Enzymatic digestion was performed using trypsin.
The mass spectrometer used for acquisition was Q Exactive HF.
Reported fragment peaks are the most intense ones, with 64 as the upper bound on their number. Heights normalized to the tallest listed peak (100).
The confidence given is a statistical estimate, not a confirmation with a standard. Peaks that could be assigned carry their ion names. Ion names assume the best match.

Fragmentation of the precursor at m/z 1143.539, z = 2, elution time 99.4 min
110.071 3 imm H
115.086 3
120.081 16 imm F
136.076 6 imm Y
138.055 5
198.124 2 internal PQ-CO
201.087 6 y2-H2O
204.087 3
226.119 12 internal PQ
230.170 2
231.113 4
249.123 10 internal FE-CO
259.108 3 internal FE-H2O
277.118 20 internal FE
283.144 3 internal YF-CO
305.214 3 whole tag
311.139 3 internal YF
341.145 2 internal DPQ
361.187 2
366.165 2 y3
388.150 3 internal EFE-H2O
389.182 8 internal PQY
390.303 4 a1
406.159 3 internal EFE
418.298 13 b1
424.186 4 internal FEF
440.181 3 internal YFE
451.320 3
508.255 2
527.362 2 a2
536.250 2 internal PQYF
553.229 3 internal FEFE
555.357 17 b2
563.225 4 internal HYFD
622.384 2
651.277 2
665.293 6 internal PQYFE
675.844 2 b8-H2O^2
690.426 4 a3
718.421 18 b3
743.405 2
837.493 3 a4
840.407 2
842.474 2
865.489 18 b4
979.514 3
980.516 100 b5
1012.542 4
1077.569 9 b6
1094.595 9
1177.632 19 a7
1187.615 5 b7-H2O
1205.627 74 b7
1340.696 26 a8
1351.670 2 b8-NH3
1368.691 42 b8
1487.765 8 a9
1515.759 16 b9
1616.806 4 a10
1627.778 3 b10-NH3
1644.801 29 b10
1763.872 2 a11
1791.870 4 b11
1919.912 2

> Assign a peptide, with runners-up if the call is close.
  [TMTpro]-IHYFDPQYFEFEFEA (confident, 99%)

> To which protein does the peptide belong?
Eukaryotic translation initiation factor 3 subunit I (Eif3i, B0BNA7), residues 311 to 325.

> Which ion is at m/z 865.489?
That's b4 at m/z 865.489, in other words the first 4 residues (IHYF), charge 1+.

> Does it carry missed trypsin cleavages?
None.